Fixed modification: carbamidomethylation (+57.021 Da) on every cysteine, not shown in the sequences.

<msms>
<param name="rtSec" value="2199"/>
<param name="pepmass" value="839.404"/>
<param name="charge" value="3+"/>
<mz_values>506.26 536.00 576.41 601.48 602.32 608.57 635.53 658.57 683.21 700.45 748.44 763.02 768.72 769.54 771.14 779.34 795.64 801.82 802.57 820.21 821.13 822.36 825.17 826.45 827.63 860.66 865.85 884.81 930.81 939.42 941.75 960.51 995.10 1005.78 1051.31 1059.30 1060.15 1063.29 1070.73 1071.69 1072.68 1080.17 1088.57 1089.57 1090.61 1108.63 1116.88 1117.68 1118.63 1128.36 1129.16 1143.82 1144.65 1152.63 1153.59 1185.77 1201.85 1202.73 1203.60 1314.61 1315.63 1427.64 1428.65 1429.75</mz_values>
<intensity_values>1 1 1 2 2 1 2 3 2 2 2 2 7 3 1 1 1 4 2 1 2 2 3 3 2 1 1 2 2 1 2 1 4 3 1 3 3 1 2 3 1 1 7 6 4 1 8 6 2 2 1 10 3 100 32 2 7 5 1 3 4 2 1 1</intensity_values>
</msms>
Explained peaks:
- y6, 748.44
- y16^2+, 995.10
- y19^2+ +ADE, 1152.63
- b11, 1314.61
- b16^2+, 941.75
- y9-H2O, 1071.69
- y19-H2O^2+, 1143.82
- y9-H2O iso1, 1072.68
Ranking:
1) IVADEEEHIDYLETQ[Ammonia-loss]LELMDK [low, 40%]
Neutral mass: 2515.190 Da

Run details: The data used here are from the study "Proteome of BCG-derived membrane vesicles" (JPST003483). This sample is of Mycobacterium tuberculosis variant bovis BCG origin. Sample conditions: strain: BCG; material: membrane vesicles; extract: SDS-PAGE in-gel tryptic digest. The peptides come from proteins digested with trypsin. Instrument for these spectra: LTQ Orbitrap Velos Pro. Low-resolution MS/MS; allow 0.5 m/z on fragment masses.